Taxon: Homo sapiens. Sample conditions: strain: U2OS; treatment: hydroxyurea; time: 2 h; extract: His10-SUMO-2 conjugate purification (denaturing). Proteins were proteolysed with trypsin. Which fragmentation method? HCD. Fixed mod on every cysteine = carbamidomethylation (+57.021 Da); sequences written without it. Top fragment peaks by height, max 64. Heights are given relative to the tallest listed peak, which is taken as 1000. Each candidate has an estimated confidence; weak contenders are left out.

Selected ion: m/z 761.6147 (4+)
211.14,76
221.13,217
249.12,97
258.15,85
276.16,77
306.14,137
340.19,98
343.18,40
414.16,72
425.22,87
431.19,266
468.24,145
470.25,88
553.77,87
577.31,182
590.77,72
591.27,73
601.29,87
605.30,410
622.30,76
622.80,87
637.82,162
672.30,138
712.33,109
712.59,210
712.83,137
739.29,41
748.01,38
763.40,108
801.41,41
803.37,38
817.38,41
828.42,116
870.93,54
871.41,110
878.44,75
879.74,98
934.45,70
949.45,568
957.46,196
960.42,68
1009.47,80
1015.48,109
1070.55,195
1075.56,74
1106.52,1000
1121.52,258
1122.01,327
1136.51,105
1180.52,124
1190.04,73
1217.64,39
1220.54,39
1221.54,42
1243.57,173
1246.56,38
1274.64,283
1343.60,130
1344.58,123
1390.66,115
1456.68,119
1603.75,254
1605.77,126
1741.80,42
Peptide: PVPLEQHPDYAEYIFHPMDLCTLEK picked at isotope +1 (high)
PTMs: only the fixed ones; Calculated monoisotopic mass: 3041.4303 Da; Explained intensity: 47%; Protein: MYND-type zinc finger-containing chromatin reader ZMYND8 (ZMYND8, Q9ULU4); Species: Homo sapiens; Observed mass: 3042.430 Da (M+1 peak); Stretches of unproven order: P1-V2, P3-Q6, P8-D9, Y10-I14, L20-L23, E24-K25
Ions assigned:
y2: 276.16
y6: 763.40
y7: 878.44
y8: 1009.47
y9: 1106.52
y9++: 553.77
y10: 1243.57
y10++: 622.30
y11: 1390.66
y16++: 1015.48
y18++: 1121.52
y18+++: 748.01
y19++: 1190.04
y23+++: 949.45
y23++++: 712.33
b7: 801.41
y2-H2O: 258.15
internal PLE: 340.19
internal PLEQ: 468.24
internal PLEQH: 605.30
internal PDYAEY: 739.29
y10++ isotope: 622.80
y23++++ isotope: 712.59
y23++++ 2nd isotope: 712.83